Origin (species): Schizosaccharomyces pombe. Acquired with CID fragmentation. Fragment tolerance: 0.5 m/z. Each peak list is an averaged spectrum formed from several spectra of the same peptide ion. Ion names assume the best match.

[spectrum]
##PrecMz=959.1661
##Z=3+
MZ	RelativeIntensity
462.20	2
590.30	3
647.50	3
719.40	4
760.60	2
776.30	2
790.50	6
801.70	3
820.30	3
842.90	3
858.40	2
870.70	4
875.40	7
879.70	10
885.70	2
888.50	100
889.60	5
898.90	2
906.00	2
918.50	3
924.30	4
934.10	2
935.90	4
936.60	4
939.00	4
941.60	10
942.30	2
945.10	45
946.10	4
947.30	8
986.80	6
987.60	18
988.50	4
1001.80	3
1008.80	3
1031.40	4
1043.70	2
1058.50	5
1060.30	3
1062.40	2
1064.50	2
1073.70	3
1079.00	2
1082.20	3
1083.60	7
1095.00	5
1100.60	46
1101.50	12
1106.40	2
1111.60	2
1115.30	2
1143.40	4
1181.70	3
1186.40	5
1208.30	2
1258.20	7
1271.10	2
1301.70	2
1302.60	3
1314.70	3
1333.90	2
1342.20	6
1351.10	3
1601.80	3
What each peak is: y4 = 462.20; y5 +Q = 590.30; y6 +E = 719.40; y7 +A = 790.50; y8 +Q = 918.50; y15(2+) = 888.50; y16(2+) +I = 945.10; y19(2+) +LNI = 1115.30; b6 = 647.50; b7 +L = 760.60; b9 +NI = 987.60; b10 +I = 1100.60; b14 = 1601.80; b18(2+) = 1043.70; b22(2+) = 1258.20; b23(2+) +S = 1301.70; y15-18(2+) = 879.70; b10-17 = 1083.60; b9+i = 988.50; b10+i = 1101.50
Possible peptides: {"YAPTTLLNIIPQFENELQAEQTSVR": "high"}
PTMs: none; Formula: C128H203N33O42; Share of listed intensity explained: 65%; Backbone bonds with an ion: 12 of 24; Residues the ladder does not order: Y1-L6, N8-I9, P11-E14, N15-L17, V24-R25